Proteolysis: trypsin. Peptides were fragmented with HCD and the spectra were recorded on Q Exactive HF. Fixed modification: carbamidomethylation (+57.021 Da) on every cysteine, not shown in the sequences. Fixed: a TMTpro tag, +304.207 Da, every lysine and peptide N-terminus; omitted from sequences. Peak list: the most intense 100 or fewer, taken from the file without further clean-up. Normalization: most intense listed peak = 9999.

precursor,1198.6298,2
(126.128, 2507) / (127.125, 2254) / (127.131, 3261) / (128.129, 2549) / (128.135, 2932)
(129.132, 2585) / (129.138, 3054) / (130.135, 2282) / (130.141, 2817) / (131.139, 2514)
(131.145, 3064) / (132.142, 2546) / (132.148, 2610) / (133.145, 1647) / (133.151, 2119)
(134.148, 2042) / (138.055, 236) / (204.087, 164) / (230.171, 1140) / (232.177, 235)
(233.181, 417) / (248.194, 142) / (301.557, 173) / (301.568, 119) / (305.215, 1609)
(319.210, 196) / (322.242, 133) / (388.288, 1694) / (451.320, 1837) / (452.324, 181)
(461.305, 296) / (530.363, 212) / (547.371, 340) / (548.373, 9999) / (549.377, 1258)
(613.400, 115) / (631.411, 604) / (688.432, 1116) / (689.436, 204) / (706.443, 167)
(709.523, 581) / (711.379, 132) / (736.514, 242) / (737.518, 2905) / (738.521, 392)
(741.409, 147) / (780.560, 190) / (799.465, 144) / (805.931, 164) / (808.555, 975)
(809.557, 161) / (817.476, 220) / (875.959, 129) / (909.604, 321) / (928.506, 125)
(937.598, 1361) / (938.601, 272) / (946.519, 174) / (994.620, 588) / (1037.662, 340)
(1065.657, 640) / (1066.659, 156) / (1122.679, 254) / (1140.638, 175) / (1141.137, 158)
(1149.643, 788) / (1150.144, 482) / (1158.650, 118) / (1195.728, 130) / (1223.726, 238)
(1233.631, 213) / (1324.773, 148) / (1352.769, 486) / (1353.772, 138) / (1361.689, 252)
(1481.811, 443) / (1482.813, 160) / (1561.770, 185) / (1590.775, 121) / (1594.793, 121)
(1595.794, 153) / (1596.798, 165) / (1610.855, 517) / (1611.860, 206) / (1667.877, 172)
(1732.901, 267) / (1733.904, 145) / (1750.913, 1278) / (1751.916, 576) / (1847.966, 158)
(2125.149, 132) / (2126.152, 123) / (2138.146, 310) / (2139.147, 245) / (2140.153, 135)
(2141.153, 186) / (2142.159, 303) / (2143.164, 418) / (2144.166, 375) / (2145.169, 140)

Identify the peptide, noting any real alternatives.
{"KAEGAGTEEEGT[Phospho]PK": "near certain"}

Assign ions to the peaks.
reporter	126.13
reporter	127.13
reporter	127.13
reporter	128.13
reporter	128.14
reporter	129.13
reporter	129.14
reporter	130.14
reporter	130.14
reporter	131.14
reporter	131.15
reporter	132.14
reporter	132.15
reporter	133.15
reporter	133.15
reporter	134.15
cleaved tag	305.22
y1	451.32
y1 M+1	452.32
y2-18	530.36
y2	548.37
y2 M+1	549.38
y3-98	631.41
y4-98	688.43
y4-98 M+1	689.44
a1	709.52
y3-18	711.38
b1	737.52
b1 M+1	738.52
b9^2	741.41
a2	780.56
b10^2	805.93
b2	808.56
b2 M+1	809.56
y5-98	817.48
b12-98^2	875.96
a3	909.60
b3	937.60
b3 M+1	938.60
y6-98	946.52
b4	994.62
a5	1037.66
b5	1065.66
b5 M+1	1066.66
b6	1122.68
p-98^2	1149.64
p-98^2 M+1	1150.14
a7	1195.73
b7	1223.73
y9-98	1233.63
a8	1324.77
b8	1352.77
b8 M+1	1353.77
y11-98	1361.69
b9	1481.81
b9 M+1	1482.81
y13-98	1561.77
b10	1610.86
b10 M+1	1611.86
b11	1667.88
b12-98	1750.91
b12-98 M+1	1751.92
b13-98	1847.97